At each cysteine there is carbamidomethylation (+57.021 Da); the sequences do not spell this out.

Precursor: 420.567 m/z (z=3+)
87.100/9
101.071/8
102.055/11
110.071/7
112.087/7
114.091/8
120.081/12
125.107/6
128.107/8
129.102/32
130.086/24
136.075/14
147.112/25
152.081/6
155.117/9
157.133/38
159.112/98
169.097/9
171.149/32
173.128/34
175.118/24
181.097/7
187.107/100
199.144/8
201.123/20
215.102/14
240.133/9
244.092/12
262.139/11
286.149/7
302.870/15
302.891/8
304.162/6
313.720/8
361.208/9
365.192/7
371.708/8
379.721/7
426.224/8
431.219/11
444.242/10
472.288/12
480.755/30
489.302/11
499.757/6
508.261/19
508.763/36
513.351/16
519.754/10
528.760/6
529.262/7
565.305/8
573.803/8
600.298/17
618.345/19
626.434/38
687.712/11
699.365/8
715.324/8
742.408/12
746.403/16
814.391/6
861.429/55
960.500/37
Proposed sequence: LSVVDQEKVDK, 99%
Molecular formula: C54H94N14O20
Theoretical neutral mass: 1258.6769 Da
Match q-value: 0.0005
Protein match: Beta-enolase (Eno3, P21550)
Protein positions: 82-92
Order not fixed by the main ion series: none
Peak assignments: 861.429 -> y7 | 960.500 -> y8 | 173.128 -> a2 | 129.102 -> y1-H2O | 480.755 -> y8²⁺ | 147.112 -> y1 | 130.086 -> y1-NH3 | 201.123 -> b2 | 618.345 -> y5 | 746.403 -> y6 | 262.139 -> y2 | 489.302 -> y4 | 431.219 -> y7²⁺ | 102.055 -> immonium E | 361.208 -> y3 | 573.803 -> y10²⁺ | 101.071 -> immonium Q | 365.192 -> y6-NH3²⁺

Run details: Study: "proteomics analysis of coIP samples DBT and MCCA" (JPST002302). Sample source (organism): Mus musculus. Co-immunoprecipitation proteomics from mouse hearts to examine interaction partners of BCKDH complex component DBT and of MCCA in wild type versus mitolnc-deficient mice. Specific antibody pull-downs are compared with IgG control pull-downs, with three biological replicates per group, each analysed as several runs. Sample conditions: genotype: wild type; treatment: IgG control pull-down. Proteolytic enzyme: trypsin. Spectra were acquired by HCD fragmentation; the instrument was Q Exactive.